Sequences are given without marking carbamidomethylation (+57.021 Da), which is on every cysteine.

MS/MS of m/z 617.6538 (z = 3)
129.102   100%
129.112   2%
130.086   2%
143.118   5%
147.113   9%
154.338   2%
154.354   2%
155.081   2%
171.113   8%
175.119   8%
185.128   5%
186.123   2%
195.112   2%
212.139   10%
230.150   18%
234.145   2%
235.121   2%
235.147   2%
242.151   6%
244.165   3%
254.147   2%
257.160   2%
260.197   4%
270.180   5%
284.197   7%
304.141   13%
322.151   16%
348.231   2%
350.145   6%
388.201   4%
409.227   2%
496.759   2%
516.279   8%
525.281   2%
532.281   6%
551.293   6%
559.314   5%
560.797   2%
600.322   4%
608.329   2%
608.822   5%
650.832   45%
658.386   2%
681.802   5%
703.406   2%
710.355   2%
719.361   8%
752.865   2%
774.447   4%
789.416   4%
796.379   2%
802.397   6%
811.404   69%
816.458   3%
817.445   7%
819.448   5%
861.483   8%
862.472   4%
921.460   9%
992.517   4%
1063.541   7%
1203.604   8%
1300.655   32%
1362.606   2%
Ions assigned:
y1	147.113
y2	260.197
y5	559.314
y6	658.386
y11	1203.604
y12	1300.655
y12^2	650.832
y13^2	719.361
y15^2	811.404
b2	230.150
b5	551.293
b15^2	796.379
y1-18	129.102
y1-17	130.086
y13-18^2	710.355
y15-18^2	802.397
b2-18	212.139
AI internal	185.128
PP internal	195.112
HP internal	235.121
PSH-18 internal	304.141
PSH internal	322.151
Leading candidate: TKPSHPPTSEMVNNAIK
Confidence: 99%
PTMs: none | Calculated monoisotopic mass: 1849.9356 Da | Error: +2.1 ppm | Matched intensity: 69% | Protein match: H15 domain-containing protein (PSYICH_LOCUS8053, A0A9P0CQA8) | Order not fixed by the main ion series: T1-K2, P3-S4, P7-M11, N13-A15

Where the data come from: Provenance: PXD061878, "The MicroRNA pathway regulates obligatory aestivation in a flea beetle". This one is from Psylliodes chrysocephalus. Sample conditions: material: whole body, adult females (pool of 4). Protease used: trypsin. How were the spectra acquired? On Q Exactive, using HCD.